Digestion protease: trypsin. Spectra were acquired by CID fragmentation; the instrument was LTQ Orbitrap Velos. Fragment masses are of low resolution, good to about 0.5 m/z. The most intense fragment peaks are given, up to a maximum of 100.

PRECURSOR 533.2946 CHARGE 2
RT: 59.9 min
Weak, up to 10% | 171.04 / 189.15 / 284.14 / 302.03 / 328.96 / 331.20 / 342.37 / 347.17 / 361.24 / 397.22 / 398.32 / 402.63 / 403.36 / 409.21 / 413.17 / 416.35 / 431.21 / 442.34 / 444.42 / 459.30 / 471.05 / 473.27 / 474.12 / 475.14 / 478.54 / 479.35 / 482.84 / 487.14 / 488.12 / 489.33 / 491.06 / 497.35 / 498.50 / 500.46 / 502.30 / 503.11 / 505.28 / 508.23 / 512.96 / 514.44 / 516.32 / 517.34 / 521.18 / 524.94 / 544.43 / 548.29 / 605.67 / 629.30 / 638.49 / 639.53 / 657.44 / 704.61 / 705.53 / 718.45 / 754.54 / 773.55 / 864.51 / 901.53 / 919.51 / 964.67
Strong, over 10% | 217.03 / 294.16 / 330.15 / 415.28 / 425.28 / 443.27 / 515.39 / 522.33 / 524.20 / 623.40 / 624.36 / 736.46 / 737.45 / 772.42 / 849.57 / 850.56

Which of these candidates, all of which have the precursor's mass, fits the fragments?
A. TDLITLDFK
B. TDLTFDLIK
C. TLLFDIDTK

A
Matches among the b and y ions: 16 for A, 10 for B and 4 for C.

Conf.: high
Fragment ions: 189.15 -> a2, 217.03 -> b2, 294.16 -> y2, 330.15 -> b3, 409.21 -> y3, 415.28 -> a4, 425.28 -> b4-H2O or y7++, 443.27 -> b4, 444.42 -> b4 iso1, 505.28 -> y4-NH3, 522.33 -> y4, 524.20 -> precursor-H2O++, 544.43 -> b5, 623.40 -> y5, 624.36 -> y5 iso1, 639.53 -> b6-H2O, 657.44 -> b6, 736.46 -> y6, 737.45 -> y6 iso1, 754.54 -> b7-H2O, 772.42 -> b7, 773.55 -> b7 iso1, 849.57 -> y7, 850.56 -> y7 iso1, 964.67 -> y8